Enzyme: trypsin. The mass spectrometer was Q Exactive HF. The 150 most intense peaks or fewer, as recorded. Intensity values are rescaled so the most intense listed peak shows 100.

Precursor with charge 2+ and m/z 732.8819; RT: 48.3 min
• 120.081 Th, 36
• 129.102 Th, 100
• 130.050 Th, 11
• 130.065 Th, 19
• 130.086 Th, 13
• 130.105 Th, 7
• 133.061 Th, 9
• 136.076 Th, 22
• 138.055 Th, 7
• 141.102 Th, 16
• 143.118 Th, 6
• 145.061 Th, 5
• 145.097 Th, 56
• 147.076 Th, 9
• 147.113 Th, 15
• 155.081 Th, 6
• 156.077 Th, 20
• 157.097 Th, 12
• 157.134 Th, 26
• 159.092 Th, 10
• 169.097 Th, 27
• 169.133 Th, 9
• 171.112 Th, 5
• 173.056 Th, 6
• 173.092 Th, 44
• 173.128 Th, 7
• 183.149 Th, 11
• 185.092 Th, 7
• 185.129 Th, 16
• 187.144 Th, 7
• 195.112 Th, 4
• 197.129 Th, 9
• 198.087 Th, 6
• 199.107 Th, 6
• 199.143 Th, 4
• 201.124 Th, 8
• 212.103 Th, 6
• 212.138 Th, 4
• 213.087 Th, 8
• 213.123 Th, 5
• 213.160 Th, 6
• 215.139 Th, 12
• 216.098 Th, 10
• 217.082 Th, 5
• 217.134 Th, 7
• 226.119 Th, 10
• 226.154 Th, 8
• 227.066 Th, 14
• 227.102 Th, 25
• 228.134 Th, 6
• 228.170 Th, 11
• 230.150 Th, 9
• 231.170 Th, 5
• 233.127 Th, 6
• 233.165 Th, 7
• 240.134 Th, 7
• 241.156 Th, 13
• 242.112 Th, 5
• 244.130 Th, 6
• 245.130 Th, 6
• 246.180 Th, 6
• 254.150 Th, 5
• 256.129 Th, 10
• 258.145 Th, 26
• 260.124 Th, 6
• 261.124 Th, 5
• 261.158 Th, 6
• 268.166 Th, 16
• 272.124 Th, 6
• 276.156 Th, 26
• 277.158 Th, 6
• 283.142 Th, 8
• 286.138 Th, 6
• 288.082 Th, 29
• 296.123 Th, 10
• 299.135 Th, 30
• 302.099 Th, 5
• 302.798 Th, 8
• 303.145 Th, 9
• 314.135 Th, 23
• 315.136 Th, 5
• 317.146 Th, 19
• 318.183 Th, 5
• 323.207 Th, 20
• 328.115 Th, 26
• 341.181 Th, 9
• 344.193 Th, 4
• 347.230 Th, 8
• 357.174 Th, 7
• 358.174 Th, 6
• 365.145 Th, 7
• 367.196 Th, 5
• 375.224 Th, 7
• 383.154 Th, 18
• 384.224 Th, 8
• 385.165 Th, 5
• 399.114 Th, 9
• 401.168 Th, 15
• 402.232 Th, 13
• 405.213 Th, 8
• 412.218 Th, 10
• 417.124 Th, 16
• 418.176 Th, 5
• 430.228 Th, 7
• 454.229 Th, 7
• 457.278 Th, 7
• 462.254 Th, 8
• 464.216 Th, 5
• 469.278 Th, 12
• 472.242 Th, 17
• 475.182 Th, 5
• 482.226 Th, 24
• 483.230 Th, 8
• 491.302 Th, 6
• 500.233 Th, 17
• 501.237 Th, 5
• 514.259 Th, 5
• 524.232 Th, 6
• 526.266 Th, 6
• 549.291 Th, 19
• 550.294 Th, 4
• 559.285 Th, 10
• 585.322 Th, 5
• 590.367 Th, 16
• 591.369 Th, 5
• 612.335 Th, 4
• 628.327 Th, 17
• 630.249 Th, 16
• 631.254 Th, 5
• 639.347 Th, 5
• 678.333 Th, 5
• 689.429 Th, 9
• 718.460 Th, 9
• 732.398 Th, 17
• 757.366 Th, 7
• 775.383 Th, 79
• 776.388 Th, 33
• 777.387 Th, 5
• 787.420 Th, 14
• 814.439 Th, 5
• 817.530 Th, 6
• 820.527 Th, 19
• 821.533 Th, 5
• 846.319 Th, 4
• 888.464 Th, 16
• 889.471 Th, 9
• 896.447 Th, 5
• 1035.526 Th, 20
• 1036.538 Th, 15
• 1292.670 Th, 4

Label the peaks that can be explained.
276.16 is y2+ +KE | 375.22 is y3+ +V | 462.25 is y4+ +S | 549.29 is y5+ +S | 678.33 is y6+ +E | 775.38 is y7+ +P | 888.46 is y8+ +L | 1035.53 is y9+ +F | 1292.67 is y12+ +SGI | 173.09 is b2+ +TA | 260.12 is b3+ +S | 317.15 is b4+ +G | 430.23 is b5+ +I | 787.42 is b8+ +FLP | 130.05 is y1-H2O+ | 258.15 is y2-H2O+ | 757.37 is y7-H2O+ | 155.08 is b2-H2O+ | 242.11 is b3-H2O+ | 299.14 is b4-H2O+ | 412.22 is b5-H2O+ | 559.29 is b6-H2O+ | 145.10 is a2+ | 402.23 is a5+ | 198.09 is int(ASG-H2O) | 216.10 is int(ASG) | 296.12 is int(PES-H2O) | 314.14 is int(PES) | 318.18 is int(GIF) | 401.17 is int(PESS) | 405.21 is int(SGIF) | 500.23 is int(PESSV) | 628.33 is int(PESSVK) | 120.08 is imm(F) | 277.16 is y2+ M+1 | 315.14 is int(PES) M+1 | 501.24 is int(PESSV) M+1 | 550.29 is y5+ M+1 | 776.39 is y7+ M+1 | 777.39 is y7+ M+2 | 889.47 is y8+ M+1 | 1036.54 is y9+ M+1

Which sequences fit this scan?
TASGIFLPESSVKE (0.99)